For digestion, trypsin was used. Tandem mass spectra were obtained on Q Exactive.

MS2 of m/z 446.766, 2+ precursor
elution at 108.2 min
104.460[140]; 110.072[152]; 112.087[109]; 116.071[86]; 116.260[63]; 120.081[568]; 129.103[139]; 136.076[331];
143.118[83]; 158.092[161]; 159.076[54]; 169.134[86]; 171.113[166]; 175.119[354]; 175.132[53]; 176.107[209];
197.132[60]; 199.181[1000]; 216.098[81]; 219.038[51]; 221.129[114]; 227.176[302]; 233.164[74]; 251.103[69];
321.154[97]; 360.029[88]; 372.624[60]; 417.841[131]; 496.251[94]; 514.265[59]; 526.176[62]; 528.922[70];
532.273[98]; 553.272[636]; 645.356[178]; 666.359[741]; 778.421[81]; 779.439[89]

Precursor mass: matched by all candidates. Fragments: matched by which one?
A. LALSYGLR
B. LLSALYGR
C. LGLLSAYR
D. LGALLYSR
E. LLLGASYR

LLLGASYR, listed as E. Matching the b and y ions to the spectrum gives 2 for A, 4 for B, 4 for C, 3 for D and 6 for E.

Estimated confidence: 99%
Matched peaks:
imm R-NH3	112.087
imm Y	136.076
int. LG-CO	143.118
y1-NH3	158.092
int. AS	159.076
int. LG	171.113
y1	175.119
a2	199.181
int. GAS	216.098
b2	227.176
int. SY	251.103
y2-NH3	321.154
y4	496.251
y5	553.272
y6	666.359
y7	779.439